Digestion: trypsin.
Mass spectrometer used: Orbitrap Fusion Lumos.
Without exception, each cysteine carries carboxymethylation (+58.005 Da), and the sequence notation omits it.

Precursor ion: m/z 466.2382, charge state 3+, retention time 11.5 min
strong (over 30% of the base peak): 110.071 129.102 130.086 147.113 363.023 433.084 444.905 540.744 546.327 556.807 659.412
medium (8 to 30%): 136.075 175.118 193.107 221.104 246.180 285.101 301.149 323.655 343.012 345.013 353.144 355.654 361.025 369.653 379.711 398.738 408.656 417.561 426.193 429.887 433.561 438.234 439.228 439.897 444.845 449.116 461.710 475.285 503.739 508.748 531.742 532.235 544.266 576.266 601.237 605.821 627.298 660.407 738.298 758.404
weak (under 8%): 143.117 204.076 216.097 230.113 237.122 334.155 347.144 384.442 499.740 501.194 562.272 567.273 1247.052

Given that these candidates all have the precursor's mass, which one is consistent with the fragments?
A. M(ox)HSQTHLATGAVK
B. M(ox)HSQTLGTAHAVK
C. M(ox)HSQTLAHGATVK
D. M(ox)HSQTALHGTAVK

A; M(ox)HSQTHLATGAVK. Number of matched b and y ions: 15 for A, 8 for B, 9 for C and 10 for D.

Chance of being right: 99%
Peak identities: 147.113 y(1) | 246.180 y(2) | 475.285 y(5) | 546.327 y(6) | 659.412 y(7) | 398.738 y(8)²⁺ | 556.807 y(11)²⁺ | 285.101 b(2) | 601.237 b(5) | 738.298 b(6) | 369.653 b(6)²⁺ | 426.193 b(7)²⁺ | 461.710 b(8)²⁺ | 540.744 b(10)²⁺ | 576.266 b(11)²⁺ | 129.102 y(1)-H2O | 130.086 y(1)-NH3 | 221.104 b(2)-CH4SO | 531.742 b(10)-H2O²⁺ | 532.235 b(10)-NH3²⁺ | 444.905 p-CH4SO³⁺ | 230.113 int. ATG | 301.149 int. ATGA | 110.071 H immonium